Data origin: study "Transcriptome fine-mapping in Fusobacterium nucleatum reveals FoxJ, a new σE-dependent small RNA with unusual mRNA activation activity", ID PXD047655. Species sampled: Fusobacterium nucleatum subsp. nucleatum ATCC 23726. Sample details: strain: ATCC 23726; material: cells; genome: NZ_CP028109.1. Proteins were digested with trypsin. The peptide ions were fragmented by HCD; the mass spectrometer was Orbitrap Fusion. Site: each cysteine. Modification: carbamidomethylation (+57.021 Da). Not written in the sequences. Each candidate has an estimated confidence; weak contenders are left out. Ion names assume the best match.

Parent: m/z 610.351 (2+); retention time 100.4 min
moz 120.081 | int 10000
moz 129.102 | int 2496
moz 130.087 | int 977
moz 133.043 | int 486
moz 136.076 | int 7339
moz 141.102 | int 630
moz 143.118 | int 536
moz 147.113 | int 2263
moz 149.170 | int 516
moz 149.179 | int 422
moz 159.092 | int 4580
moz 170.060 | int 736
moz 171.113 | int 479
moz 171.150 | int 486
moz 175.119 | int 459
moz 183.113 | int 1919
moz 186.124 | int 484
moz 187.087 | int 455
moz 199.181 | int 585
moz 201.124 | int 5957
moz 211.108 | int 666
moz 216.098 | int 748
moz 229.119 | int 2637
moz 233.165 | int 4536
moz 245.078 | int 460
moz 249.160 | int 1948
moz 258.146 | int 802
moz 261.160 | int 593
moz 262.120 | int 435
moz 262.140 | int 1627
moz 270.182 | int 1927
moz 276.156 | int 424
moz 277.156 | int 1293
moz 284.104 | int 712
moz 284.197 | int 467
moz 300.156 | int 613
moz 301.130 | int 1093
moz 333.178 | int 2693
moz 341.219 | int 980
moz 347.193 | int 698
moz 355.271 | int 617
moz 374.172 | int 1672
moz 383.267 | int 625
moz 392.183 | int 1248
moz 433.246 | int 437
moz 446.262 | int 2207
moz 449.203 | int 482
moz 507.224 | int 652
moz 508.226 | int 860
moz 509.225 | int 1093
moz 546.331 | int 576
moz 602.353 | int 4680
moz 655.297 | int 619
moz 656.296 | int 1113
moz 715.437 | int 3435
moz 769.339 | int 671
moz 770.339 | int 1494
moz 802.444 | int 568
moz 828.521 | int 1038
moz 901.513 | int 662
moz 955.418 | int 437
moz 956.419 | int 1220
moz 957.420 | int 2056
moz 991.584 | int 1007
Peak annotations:
ion	m/z
y1-H2O	129.102
y1-NH3	130.087
imm. Y	136.076
internal IG-CO	143.118
y1	147.113
internal IG	171.113
a2	201.124
b2-H2O	211.108
b2	229.119
internal YL-CO	249.160
y2	262.140
internal IGV	270.182
internal YL	277.156
internal LIG	284.197
internal IAD	300.156
y3	333.178
internal GVIA	341.219
b3-H2O	374.172
internal LIGV	383.267
b3	392.183
y4	446.262
y6	602.353
y7	715.437
y8	828.521
y9	991.584
Plausible peptides:
1) EVYLIGVIADK	0.99
Chemical formula: C57H94N12O17 | Monoisotopic mass: 1218.6860 Da | Intensity explained: 53% | Bonds covered: 8 of 10 | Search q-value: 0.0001 | From protein: UDP-N-acetylmuramoylalanine--D-glutamate ligase (murD, Q8RDQ1) | Position in protein: 351-361 | Organism: Fusobacterium nucleatum | Measured neutral mass: 1218.687 Da